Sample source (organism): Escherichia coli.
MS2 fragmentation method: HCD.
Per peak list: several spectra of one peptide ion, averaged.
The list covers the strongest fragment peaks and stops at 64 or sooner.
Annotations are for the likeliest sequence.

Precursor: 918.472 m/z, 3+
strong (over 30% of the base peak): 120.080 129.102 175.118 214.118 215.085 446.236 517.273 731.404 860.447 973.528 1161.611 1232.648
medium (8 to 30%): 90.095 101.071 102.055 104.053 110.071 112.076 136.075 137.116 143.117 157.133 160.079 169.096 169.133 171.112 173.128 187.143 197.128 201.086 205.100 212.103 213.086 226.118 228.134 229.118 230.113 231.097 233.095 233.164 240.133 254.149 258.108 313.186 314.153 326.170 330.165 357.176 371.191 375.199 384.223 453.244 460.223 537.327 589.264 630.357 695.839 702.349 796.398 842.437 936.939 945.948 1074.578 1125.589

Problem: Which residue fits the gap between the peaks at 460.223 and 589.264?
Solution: Gap: 129.041 | Match: glutamate (E) | Residue mass: 129.043

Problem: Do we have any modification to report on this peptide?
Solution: None to report.

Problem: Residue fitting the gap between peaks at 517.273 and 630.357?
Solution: It works out to 113.084, which fits leucine or isoleucine (L/I) (residue mass 113.084).

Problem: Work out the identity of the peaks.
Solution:
* 120.080 = Imm-F
* 860.447 = y8+
* 1161.611 = y11+
* 731.404 = y7+
* 175.118 = y1+
* 517.273 = y5+
* 973.528 = y9+
* 1232.648 = y12+
* 446.236 = y4+
* 215.085 = b2-H2O+
* 214.118 = int(AAA)
* 1074.578 = y10+
* 630.357 = y6+
* 314.153 = b3-H2O+
* 233.095 = b2+
* 231.097 = int(ET)
* 228.134 = int(VQ)
* 375.199 = y3+
* 213.086 = int(ET-H2O)
* 258.108 = int(QE)
* 205.100 = a2+
* 589.264 = b5+
* 104.053 = Imm-M
* 371.191 = int(QEL)
* 101.071 = Imm-Q
* 102.055 = Imm-E
* 357.176 = int(VQE)
* 201.086 = int(AE)
* 702.349 = b6+
* 330.165 = int(ELS)
* 695.839 = b13-H2O++
* 460.223 = b4+
* 230.113 = int(QE-CO)
* 842.437 = y8-H2O+

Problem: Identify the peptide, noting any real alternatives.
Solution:
#1 MTVQELSKEGFSALASTIETLAAAER (confidence 0.99)